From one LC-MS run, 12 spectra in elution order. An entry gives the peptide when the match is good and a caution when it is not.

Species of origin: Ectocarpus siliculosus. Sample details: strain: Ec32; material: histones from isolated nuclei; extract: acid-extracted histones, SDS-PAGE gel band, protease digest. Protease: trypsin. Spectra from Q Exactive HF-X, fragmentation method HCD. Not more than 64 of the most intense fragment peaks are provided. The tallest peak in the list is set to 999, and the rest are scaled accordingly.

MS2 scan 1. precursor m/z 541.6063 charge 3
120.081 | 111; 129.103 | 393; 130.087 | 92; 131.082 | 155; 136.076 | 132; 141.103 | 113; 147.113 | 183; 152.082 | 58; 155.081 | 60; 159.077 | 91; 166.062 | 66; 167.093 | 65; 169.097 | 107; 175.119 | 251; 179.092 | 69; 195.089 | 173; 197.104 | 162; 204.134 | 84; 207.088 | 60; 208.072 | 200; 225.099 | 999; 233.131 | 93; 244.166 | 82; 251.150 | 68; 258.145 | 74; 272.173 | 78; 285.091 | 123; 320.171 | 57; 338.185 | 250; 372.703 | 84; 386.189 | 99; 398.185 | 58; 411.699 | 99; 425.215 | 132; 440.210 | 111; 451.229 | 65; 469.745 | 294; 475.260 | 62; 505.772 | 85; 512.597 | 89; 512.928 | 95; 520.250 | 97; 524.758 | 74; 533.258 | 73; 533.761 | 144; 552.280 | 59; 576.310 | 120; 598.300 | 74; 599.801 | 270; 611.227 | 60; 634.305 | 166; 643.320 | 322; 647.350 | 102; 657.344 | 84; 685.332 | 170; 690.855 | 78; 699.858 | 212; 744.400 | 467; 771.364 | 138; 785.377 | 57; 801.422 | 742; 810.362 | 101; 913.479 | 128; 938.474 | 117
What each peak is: {"y1 +K": 147.11, "y2 +G": 204.13, "y8++": 411.70, "y9++ +G": 440.21, "b2 +GT": 159.08, "b3 +V": 258.15, "b8": 744.40, "b8++": 372.70, "b9 +G": 801.42, "y1-H2O": 129.10, "y1-NH3": 130.09, "a2": 131.08, "Y immonium": 136.08}
Assignment: GTVKGETAGYDATPAGK
Certainty: low
Measured neutral mass: 1621.797 Da

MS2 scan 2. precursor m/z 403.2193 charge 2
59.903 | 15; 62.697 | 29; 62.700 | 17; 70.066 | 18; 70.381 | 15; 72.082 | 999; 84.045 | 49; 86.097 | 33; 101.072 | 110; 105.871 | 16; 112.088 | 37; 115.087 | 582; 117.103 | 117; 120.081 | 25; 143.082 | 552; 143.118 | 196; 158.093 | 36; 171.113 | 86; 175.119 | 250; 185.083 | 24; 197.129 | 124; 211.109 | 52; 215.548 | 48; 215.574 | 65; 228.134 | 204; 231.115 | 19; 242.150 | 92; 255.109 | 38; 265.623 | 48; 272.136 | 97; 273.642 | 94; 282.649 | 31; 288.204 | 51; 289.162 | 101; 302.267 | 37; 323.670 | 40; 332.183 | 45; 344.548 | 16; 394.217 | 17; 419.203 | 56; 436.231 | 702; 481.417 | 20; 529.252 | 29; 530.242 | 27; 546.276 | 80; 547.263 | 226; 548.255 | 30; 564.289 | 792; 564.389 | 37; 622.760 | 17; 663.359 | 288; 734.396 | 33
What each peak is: {"y1 +R": 175.12, "y2 +N": 289.16, "y3 +F": 436.23, "y4 +Q": 564.29, "y4++": 282.65, "y5 +V": 663.36, "y5++": 332.18, "y6 +A": 734.40, "b2 +AA": 143.08, "b3 +V": 242.15, "y1-NH3": 158.09, "y2-NH3": 272.14, "y3-NH3": 419.20, "y4-H2O": 546.28, "y4-NH3": 547.26, "y5-NH3++": 323.67, "a2": 115.09, "prec-H2O++": 394.22, "internal-AV-CO": 143.12, "internal-AV": 171.11, "internal-VQ": 228.13, "V immonium": 72.08, "Q-NH3 immonium": 84.05, "Q immonium": 101.07, "R-NH3 immonium": 112.09, "F immonium": 120.08}
Assignment: AAVQFNR
Certainty: fairly high
Measured neutral mass: 804.424 Da

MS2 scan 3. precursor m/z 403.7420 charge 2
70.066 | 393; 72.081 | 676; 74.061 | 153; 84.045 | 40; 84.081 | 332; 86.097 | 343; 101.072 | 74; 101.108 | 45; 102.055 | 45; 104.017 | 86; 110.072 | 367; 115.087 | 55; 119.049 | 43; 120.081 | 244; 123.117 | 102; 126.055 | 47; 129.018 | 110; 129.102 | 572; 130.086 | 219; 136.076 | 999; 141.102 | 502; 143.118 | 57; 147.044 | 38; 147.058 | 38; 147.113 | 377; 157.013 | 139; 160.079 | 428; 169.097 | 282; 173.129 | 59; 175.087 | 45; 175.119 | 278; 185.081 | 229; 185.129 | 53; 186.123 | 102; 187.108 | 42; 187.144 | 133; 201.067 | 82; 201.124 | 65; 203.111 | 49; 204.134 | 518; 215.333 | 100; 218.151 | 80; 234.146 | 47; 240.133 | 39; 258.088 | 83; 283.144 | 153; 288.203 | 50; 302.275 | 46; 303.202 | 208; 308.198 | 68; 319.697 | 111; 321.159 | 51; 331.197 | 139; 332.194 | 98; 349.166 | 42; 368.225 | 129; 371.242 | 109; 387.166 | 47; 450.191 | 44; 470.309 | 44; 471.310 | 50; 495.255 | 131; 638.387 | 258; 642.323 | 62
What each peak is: {"y1 +K": 147.11, "y2 +S": 234.15, "y3 +P": 331.20, "y6 +PPI": 638.39, "y6++": 319.70, "y7++ +P": 368.23, "b2 +AP": 169.10, "y1-H2O": 129.10, "y1-NH3": 130.09, "a2": 141.10, "internal-PPI": 308.20, "P immonium": 70.07, "K-NH3 immonium": 84.08, "L/I immonium": 86.10, "K immonium": 101.11}
Assignment: APPPIPSK
Certainty: medium
Measured neutral mass: 805.469 Da

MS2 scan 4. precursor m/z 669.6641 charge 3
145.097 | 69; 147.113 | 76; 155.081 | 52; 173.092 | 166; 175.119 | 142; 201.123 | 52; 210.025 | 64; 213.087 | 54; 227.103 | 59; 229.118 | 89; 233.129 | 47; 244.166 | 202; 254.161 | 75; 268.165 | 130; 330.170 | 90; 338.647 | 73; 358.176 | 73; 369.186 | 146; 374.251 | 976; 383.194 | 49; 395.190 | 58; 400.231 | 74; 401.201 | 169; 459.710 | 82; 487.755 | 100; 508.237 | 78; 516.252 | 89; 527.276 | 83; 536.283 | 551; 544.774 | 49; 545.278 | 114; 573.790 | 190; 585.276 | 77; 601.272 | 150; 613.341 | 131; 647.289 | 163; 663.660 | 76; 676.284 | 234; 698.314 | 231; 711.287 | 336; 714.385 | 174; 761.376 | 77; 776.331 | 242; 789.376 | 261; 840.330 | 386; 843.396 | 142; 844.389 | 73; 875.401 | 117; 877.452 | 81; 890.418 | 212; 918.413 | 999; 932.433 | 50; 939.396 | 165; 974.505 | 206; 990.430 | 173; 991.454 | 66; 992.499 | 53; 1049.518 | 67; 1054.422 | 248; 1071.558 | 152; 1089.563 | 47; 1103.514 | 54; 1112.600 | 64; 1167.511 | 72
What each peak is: no assignments
Assignment: unassigned
Measured neutral mass: 2005.970 Da

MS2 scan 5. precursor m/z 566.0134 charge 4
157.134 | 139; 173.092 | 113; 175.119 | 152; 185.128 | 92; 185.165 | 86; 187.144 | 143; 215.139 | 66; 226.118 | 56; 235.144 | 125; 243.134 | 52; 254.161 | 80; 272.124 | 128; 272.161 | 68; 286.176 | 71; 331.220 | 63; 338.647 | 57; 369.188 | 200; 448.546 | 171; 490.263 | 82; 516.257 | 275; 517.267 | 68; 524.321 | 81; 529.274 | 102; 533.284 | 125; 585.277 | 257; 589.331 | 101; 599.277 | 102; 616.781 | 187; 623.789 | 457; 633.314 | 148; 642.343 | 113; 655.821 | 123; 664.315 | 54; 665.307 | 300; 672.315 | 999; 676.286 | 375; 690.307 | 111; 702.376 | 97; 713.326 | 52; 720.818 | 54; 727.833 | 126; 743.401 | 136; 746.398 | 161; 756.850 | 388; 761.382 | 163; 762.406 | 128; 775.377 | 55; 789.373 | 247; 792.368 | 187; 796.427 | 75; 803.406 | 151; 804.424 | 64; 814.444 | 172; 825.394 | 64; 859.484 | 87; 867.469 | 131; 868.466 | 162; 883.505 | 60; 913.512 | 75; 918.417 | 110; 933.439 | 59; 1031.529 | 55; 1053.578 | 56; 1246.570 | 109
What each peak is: no assignments
Assignment: no confident match
Measured neutral mass: 2260.024 Da

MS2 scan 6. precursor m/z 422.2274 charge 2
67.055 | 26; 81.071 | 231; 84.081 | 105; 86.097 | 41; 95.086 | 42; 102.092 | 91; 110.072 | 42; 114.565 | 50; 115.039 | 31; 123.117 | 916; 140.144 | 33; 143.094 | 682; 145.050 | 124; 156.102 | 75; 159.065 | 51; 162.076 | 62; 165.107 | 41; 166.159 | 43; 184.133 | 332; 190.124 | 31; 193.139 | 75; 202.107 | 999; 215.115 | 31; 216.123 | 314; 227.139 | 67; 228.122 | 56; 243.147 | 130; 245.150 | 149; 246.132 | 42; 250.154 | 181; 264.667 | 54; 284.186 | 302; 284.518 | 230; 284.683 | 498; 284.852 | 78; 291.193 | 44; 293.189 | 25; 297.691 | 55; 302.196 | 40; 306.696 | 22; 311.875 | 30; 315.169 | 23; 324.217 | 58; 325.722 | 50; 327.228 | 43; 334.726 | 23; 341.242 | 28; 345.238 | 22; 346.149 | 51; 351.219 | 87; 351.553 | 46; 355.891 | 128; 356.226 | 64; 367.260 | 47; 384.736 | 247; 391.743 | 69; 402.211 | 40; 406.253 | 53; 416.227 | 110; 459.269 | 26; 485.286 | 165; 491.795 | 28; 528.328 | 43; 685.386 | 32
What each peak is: no assignments
Assignment: unidentified
Measured neutral mass: 842.440 Da

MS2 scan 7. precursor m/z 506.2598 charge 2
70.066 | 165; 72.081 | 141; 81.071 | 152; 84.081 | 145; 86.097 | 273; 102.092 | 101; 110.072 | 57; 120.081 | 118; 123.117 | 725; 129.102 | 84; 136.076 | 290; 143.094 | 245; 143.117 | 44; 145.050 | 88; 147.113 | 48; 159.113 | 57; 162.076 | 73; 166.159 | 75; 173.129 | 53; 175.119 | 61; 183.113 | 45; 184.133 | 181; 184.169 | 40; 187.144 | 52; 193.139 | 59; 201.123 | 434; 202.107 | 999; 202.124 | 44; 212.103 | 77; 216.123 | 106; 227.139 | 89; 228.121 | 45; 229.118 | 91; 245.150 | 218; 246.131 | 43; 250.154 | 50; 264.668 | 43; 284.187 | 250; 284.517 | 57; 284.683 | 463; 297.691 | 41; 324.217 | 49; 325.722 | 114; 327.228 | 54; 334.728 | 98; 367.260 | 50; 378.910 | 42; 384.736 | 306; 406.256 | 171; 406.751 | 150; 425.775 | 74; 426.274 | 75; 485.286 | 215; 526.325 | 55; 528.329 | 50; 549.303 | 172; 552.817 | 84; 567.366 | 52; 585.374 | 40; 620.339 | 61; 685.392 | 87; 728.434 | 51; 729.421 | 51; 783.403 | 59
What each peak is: {"y1 +K": 147.11, "y5": 549.30, "y6 +A": 620.34, "y7 +Y": 783.40, "b2 +DL": 229.12, "y1-H2O": 129.10, "a2": 201.12, "P immonium": 70.07, "K-NH3 immonium": 84.08, "L/I immonium": 86.10, "F immonium": 120.08, "Y immonium": 136.08}
Assignment: DLYAPGTFK
Certainty: medium
Measured neutral mass: 1010.505 Da

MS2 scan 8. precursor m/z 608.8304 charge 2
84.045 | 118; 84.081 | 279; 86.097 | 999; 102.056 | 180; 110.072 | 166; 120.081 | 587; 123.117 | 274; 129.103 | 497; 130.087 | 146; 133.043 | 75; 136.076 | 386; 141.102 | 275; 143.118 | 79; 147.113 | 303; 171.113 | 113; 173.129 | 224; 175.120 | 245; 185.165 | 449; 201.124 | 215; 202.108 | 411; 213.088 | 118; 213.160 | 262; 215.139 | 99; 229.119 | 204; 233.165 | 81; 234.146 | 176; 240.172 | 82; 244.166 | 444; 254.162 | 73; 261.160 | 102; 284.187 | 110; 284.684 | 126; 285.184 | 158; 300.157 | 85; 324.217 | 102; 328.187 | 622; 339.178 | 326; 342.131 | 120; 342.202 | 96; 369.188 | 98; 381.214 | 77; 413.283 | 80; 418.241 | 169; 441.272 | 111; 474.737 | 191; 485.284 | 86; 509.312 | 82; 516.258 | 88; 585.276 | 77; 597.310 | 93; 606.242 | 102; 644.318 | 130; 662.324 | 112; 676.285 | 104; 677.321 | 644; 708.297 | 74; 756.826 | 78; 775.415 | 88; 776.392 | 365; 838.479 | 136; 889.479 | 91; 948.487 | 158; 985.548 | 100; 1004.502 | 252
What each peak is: {"y1 +R": 175.12, "y4 +GSV": 418.24, "y7 +GSD": 677.32, "y8 +V": 776.39, "y9 +L": 889.48, "y10 +D": 1004.50, "b2 +VL": 213.16, "b3 +D": 328.19, "b4 +L": 441.27, "a2": 185.17, "internal-LDL": 342.20, "L/I immonium": 86.10}
Assignment: VLDLVGSDGSVR
Certainty: fairly high
Measured neutral mass: 1215.646 Da

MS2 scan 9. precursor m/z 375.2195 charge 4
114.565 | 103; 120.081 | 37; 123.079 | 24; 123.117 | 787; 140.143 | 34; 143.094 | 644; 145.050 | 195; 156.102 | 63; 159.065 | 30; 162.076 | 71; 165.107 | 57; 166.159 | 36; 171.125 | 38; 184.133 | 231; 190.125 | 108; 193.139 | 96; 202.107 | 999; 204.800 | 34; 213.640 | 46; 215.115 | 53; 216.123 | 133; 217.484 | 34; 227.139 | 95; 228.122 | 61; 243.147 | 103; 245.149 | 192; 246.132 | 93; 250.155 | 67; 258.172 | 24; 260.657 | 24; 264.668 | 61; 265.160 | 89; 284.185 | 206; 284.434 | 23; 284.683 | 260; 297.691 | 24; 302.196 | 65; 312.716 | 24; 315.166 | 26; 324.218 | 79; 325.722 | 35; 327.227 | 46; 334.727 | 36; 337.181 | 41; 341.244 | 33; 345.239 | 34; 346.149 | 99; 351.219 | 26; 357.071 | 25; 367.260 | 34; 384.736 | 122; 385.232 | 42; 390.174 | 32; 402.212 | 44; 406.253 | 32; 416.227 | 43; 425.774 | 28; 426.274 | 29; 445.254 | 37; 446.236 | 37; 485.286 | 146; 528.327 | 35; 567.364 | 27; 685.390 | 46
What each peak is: no assignments
Assignment: no confident match
Measured neutral mass: 1496.849 Da

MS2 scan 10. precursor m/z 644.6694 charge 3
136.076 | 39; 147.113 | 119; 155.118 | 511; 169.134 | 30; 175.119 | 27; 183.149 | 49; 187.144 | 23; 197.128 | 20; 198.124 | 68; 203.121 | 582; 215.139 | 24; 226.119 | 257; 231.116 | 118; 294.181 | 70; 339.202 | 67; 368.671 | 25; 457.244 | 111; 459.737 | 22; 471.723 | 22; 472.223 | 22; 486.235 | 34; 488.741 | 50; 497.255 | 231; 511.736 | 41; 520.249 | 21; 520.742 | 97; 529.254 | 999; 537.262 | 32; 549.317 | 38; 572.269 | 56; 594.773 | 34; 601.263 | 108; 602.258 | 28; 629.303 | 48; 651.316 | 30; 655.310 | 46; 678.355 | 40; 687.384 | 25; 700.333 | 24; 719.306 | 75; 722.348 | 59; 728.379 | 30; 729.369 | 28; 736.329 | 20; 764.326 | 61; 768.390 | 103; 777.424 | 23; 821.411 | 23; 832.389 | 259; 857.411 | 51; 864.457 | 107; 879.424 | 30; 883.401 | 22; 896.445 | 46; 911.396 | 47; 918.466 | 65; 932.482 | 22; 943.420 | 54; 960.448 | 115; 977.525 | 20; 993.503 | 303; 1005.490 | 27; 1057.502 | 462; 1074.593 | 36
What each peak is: no assignments
Assignment: no confident match
Measured neutral mass: 1930.986 Da
Seems to contain ions of: VMPQLM(+15.99)DYFK (2+, m/z 644.31): y1 147.11, b2 231.12, y2 294.18, y3 457.24, y4 572.27, y5 719.31, y6 832.39, y7 960.45, y8 1057.50

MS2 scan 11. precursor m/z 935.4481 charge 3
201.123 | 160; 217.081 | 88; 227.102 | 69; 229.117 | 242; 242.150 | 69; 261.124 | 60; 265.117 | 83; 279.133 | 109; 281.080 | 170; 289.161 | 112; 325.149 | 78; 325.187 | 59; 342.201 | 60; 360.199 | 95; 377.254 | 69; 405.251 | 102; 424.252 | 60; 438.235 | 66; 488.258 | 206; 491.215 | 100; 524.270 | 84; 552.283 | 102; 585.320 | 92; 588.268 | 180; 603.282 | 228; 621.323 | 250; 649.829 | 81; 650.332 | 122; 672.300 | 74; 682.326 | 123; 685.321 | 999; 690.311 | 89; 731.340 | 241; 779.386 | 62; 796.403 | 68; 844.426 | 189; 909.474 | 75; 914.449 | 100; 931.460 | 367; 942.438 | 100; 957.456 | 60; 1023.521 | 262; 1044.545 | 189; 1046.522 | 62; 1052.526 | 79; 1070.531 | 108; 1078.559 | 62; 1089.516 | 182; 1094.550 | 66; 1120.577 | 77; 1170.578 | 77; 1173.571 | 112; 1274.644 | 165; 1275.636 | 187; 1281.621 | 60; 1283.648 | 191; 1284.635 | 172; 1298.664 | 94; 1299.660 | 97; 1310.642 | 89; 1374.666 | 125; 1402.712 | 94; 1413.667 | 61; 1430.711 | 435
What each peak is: no assignments
Assignment: no reliable match
Measured neutral mass: 2803.322 Da
Seems to contain ions of: VAATVGQGGDTLVEMVTELSLQDGAAGGR (3+, m/z 934.80): b3 242.15, y3 289.16, y4 360.20, y6 488.26, y7 603.28, y8 731.34, y9 844.43, y10 931.46, y11 1044.55, b14 1298.66

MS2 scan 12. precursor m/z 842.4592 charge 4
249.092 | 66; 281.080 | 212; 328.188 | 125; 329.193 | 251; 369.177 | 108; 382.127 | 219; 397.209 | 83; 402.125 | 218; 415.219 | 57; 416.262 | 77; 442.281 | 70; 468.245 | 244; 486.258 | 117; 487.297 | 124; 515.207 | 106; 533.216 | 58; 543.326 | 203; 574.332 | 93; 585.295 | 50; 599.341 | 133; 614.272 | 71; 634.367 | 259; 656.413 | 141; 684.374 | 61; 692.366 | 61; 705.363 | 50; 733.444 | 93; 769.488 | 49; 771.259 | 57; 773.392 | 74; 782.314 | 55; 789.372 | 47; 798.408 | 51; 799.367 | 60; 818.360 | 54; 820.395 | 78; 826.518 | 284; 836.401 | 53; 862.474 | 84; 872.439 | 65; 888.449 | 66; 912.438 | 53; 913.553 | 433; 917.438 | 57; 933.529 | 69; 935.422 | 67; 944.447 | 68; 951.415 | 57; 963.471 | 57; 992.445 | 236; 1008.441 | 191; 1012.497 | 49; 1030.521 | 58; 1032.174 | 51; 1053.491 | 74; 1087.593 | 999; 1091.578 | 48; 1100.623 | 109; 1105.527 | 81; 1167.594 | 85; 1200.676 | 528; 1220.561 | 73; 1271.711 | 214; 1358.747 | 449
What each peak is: {"y4": 416.26, "y5 +A": 487.30, "y6 +F": 634.37, "y7 +V": 733.44, "y8 +E": 862.47, "y9 +A": 933.53, "y11 +SA": 1091.58, "y22++": 1100.62, "b8": 798.41, "b12": 1167.59, "y16-H2O++": 773.39, "b28-NH3++": 1358.75}
Assignment: TTLEAGPQAQGLPLTLLVDKGTASAAEVFAAAVR
Certainty: fairly high
Measured neutral mass: 3365.808 Da
Apparently also in the isolation window: GM(+15.99)PTSLWVSTTQDLGDDMTANLR (3+, m/z 842.39): y5 574.33, y7 820.40, y8 935.42, y9 992.45, y10 1105.53, y11 1220.56